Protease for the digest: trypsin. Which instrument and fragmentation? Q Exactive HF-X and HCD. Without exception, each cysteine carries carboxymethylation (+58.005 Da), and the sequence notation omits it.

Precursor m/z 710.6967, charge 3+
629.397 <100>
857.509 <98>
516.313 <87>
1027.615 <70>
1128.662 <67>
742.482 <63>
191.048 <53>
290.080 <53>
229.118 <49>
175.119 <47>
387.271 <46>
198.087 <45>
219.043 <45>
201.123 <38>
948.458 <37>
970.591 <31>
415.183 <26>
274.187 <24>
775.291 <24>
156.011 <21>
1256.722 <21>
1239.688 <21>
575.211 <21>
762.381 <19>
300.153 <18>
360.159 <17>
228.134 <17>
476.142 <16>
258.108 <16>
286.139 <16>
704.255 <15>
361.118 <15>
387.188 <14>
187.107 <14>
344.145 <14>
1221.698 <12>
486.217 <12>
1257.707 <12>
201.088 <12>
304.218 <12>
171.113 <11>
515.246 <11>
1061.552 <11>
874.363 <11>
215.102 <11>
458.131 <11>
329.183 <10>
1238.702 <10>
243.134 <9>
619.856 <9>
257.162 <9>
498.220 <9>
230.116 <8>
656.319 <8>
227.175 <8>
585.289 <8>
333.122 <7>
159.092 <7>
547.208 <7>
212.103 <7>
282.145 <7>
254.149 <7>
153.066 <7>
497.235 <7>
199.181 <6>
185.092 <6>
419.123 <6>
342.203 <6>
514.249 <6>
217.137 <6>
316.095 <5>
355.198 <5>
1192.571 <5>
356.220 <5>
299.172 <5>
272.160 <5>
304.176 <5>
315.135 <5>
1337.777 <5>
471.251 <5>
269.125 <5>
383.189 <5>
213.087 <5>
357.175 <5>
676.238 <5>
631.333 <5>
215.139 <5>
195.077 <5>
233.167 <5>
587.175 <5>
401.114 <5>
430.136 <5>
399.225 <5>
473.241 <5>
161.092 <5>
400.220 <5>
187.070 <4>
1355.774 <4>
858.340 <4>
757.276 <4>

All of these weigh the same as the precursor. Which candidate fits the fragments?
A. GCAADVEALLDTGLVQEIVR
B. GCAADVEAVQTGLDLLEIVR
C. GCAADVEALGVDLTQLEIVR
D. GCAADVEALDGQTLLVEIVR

The answer is B, GCAADVEAVQTGLDLLEIVR. b and y ions matched to peaks: 12 for A, 19 for B, 13 for C and 12 for D.

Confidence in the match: 99%
Explained peaks:
mz,ion
175.119,y1+ +R
274.187,y2+ +V
387.271,y3+ +I
516.313,y4+ +E
629.397,y5+ +L
742.482,y6+ +L
857.509,y7+ +D
970.591,y8+ +L
1027.615,y9+ +G
1128.662,y10+ +T
1256.722,y11+ +Q
219.043,b2+ +GC
290.080,b3+ +A
361.118,b4+ +A
476.142,b5+ +D
575.211,b6+ +V
704.255,b7+ +E
775.291,b8+ +A
874.363,b9+ +V
257.162,y2-NH3+
1238.702,y11-H2O+
1239.688,y11-NH3+
619.856,y11-H2O++
1337.777,y12-H2O+
458.131,b5-H2O+
757.276,b8-H2O+
191.048,a2+
333.122,a4+
171.113,int. AV
187.070,int. AD
187.107,int. DV-CO
199.181,int. LL-CO
201.088,int. EA
201.123,int. VE-CO
215.102,int. DV
215.139,int. LE-CO
227.175,int. LL
228.134,int. VQ
229.118,int. VE
243.134,int. LE
254.149,int. TGL-H2O
258.108,int. AAD
272.160,int. TGL
282.145,int. VEA-H2O
286.139,int. ADV
299.172,int. AVQ
300.153,int. VEA
329.183,int. VQT
342.203,int. LDL
344.145,int. DVE
356.220,int. LLE
357.175,int. AADV
387.188,int. TGLD
399.225,int. VEAV
400.220,int. AVQT
415.183,int. ADVE
419.123,int. CAAD